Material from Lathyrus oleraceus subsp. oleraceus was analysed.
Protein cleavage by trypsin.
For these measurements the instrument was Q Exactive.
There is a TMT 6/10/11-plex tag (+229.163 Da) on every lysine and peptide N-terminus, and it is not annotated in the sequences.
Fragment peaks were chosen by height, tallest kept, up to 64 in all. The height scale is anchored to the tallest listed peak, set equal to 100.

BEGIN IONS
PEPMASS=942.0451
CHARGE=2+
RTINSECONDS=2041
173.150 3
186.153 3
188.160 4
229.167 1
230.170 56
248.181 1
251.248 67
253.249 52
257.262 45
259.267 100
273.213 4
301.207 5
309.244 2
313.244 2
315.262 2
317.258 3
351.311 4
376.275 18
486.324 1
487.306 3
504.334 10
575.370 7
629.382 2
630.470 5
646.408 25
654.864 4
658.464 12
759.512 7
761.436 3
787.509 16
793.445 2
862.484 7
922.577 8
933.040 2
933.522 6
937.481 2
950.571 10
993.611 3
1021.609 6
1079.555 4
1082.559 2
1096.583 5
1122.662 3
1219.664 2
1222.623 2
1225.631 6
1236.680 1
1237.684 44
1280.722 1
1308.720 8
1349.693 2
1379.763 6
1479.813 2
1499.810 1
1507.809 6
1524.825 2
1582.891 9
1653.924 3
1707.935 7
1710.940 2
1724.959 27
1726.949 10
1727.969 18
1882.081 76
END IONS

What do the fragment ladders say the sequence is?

The neutral mass calculated from the precursor m/z 942.0451 and charge 2+ is 1882.076 Da.

From the C-terminus, the y series, with water plus one proton (19.018) as its origin:
y1 376.275: +357.257 = K(+229.16)
y2 504.334: +128.059 = Q
y3 575.370: +71.036 = A
y4 646.408: +71.038 = A
y5 761.436: +115.028 = D
y6 862.484: +101.048 = T
y7 933.522: +71.038 = A
y8 1096.583: +163.061 = Y
y9 1225.631: +129.048 = E
y10 1582.891: +357.260 = K(+229.16)
Going from the last y ion to the whole peptide (MH+): 300.19 = A with the terminal +229.16

b fragments, read from the N-terminus, starting with one proton (1.007):
b1 301.207: +300.200 = A with the terminal +229.16
b2 658.464: +357.257 = K(+229.16)
b3 787.509: +129.045 = E
b4 950.571: +163.062 = Y
b5 1021.609: +71.038 = A
b6 1122.662: +101.053 = T
b7 1237.684: +115.022 = D
b8 1308.720: +71.036 = A
b9 1379.763: +71.043 = A
b10 1507.809: +128.046 = Q
Between the last b ion and the whole peptide (MH+ - H2O): 357.26 = K(+229.16)

The spectrum matches AKEYATDAAQK, whose calculated mass is 1882.077 Da.

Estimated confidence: 0.99
Interpreted peaks: {"y1": 376.275, "y2": 504.334, "y3": 575.370, "y4": 646.408, "y5": 761.436, "y6": 862.484, "y7": 933.522, "y8": 1096.583, "y9": 1225.631, "y10": 1582.891, "b1": 301.207, "b2": 658.464, "b3": 787.509, "b4": 950.571, "b5": 1021.609, "b6": 1122.662, "b7": 1237.684, "b8": 1308.720, "b8(2+)": 654.864, "b9": 1379.763, "b10": 1507.809, "y2-H2O": 486.324, "y2-NH3": 487.306, "y4-NH3": 629.382, "y8-NH3": 1079.555, "b7-H2O": 1219.664, "a1": 273.213, "a2": 630.470, "a3": 759.512, "a4": 922.577, "a5": 993.611, "a8": 1280.722, "a10": 1479.813, "prec-H2O(2+)": 933.040, "intact tag": 230.170}